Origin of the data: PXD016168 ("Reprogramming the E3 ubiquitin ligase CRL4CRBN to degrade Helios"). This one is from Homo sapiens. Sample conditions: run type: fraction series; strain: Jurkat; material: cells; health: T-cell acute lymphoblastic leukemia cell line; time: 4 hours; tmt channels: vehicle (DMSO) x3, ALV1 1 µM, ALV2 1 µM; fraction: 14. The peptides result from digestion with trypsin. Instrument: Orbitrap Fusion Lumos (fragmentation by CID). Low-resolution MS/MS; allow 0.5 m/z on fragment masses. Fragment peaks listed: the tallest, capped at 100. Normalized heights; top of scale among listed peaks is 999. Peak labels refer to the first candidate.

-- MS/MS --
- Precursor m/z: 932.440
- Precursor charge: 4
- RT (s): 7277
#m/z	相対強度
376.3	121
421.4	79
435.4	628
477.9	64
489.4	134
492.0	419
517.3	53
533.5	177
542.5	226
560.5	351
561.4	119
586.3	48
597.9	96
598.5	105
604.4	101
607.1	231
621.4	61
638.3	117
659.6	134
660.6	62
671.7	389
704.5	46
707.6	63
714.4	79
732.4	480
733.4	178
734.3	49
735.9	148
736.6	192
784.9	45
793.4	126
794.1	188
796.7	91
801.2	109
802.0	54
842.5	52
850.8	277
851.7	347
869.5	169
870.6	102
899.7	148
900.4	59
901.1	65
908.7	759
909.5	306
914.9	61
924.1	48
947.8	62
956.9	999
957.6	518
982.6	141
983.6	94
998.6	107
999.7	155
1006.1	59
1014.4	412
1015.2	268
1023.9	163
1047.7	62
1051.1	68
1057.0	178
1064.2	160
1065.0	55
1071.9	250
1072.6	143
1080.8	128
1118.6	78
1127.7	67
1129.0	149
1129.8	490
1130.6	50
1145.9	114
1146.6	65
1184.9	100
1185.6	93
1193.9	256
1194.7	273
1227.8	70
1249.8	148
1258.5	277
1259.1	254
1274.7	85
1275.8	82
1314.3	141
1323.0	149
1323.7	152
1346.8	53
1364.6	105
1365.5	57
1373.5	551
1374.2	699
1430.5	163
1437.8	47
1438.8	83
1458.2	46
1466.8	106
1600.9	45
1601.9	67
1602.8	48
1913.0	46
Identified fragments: 956.9 b(15)^2 or y(14)^2, 908.7 b(14)^2, 435.4 b(6)^2, 1373.5 y(21)^2, 732.4 b(5), 492.0 b(7)^2, 1014.4 b(16)^2 or y(15)^2, 671.7 b(10)^2, 560.5 y(3), 850.8 b(13)^2 or y(12)^2, 1258.5 y(19)^2, 1194.7 b(9)-H2O, 1193.9 y(18)^2, 1071.9 y(16)^2, 607.1 b(9)^2, 733.4 b(5) 13C, 869.5 b(6), 1064.2 b(17)^2, 1323.7 b(10)-H2O, 1129.0 y(17)^2, 1323.0 y(20)^2, 735.9 b(11)^2, 982.6 b(7), 659.6 y(4), 489.4 y(2), 793.4 b(12)^2, 376.3 y(1), 561.4 y(3) 13C, 638.3 y(14)^3 or y(9)^2, 1145.9 b(18)^2, 801.2 y(11)^2, 998.6 y(7), 870.6 b(6) 13C, 604.4 b(4), 983.6 b(7) 13C, 796.7 y(5), 1274.7 y(9), 1275.8 y(9) 13C, 714.4 b(5)-H2O, 1127.7 y(8), 660.6 y(4) 13C, 517.3 b(3), 586.3 b(4)-H2O, 1437.8 y(10), 1913.0 b(15), 1600.9 y(11)
Peptide call: [TMT6plex]-ESASQHITEEEDDDPDVYYFESDHVALK[TMT6plex] (firm, 99%)
Mods: a TMT 6/10/11-plex tag on the N-terminus and a TMT 6/10/11-plex tag on K28 | Intensity explained: 57% | Bonds covered: 22 of 27 | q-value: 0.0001 | Source protein: ZZ-type zinc finger-containing protein 3 (ZZZ3, Q8IYH5) | Taxon: Homo sapiens | Measured neutral mass: 3725.731 Da | Order not shown by the fragments: E1-A3, D16-V17, S22-D23